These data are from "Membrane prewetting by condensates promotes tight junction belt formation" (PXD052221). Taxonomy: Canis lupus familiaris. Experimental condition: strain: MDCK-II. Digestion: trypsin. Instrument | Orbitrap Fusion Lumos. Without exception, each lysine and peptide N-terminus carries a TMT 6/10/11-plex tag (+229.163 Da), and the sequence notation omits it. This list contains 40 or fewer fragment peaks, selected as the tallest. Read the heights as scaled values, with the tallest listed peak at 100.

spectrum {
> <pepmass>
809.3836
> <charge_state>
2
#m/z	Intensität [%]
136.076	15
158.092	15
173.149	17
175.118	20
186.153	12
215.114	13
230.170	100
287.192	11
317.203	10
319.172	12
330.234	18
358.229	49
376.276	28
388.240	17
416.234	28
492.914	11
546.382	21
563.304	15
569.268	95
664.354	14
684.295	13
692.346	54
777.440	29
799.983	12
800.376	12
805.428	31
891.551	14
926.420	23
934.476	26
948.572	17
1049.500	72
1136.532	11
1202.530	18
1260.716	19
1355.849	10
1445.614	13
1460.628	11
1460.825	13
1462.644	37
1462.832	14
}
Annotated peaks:
175.118  y1 +R
319.172  y3 +SG
569.268  y5 +SY
684.295  y6 +D
926.420  y8 +LE
1202.530  y10 +FE
287.192  b1 +G
416.234  b2 +E
563.304  b3 +F
692.346  b4 +E
805.428  b5 +L
934.476  b6 +E
1049.500  b7 +D
1136.532  b8 +S
158.092  y1-17
215.114  y2-17
388.240  a2
664.354  a4
777.440  a5
800.376  p-18^2+
136.076  Imm-Y
230.170  whole tag
Suggested sequence: GEFELEDSYSGR, 99%
Modified residues: only the fixed ones; Chemical formula: C67[13C]4H105N16[15N]O26; Calculated mass: 1616.7521 Da; Precursor mass error: +0.3 ppm; Share of listed intensity explained: 66%; Cleavages seen: 10 of 11; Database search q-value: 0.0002; Protein match: peptidylprolyl isomerase (FKBP15, A0A8C0RSN8); Protein's organism: Canis lupus; Measured neutral mass: 1616.753 Da; Order taken from the database: S10-G11